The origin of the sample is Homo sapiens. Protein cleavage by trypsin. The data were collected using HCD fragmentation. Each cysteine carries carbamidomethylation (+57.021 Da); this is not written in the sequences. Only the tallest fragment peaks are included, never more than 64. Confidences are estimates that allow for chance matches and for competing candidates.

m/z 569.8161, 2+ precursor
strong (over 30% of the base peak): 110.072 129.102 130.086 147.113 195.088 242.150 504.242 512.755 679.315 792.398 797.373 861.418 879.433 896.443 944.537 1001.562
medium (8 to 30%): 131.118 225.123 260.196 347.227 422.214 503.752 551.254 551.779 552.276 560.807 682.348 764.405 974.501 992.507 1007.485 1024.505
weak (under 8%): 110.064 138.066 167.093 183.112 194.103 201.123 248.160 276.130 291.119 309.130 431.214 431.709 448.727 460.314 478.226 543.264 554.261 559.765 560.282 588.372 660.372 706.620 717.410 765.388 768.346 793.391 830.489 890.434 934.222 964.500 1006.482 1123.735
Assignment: HGNLEQISIK (99%)
Calculated monoisotopic mass: 1137.6142 Da
Share of listed intensity explained: 64%
Cleavages seen: 9 of 9
Protein match: Extracellular matrix organizing protein FRAS1 (FRAS1, Q86XX4)
Protein positions: 2132-2141
Protein's organism: Homo sapiens
Order taken from the database: none
Matched peaks: imm(H) = 110.072 | y1-H2O = 129.102 | y1-NH3 = 130.086 | y1 = 147.113 | a2 = 167.093 | int. IS-H2O = 183.112 | b2 = 195.088 | int. IS = 201.123 | int. QI = 242.150 | y2 = 260.196 | b5(2+) = 276.130 | b3-H2O = 291.119 | b3 = 309.130 | y3 = 347.227 | b4 = 422.214 | b8-H2O(2+) = 431.214 | b8-NH3(2+) = 431.709 | y4 = 460.314 | b5 = 551.254 | parent-H2O(2+) = 560.807 | y5 = 588.372 | b6 = 679.315 | y6 = 717.410 | a7 = 764.405 | b7 = 792.398 | y7 = 830.489 | b8-H2O = 861.418 | b8 = 879.433 | y8 = 944.537 | b9-H2O = 974.501 | b9 = 992.507 | y9 = 1001.562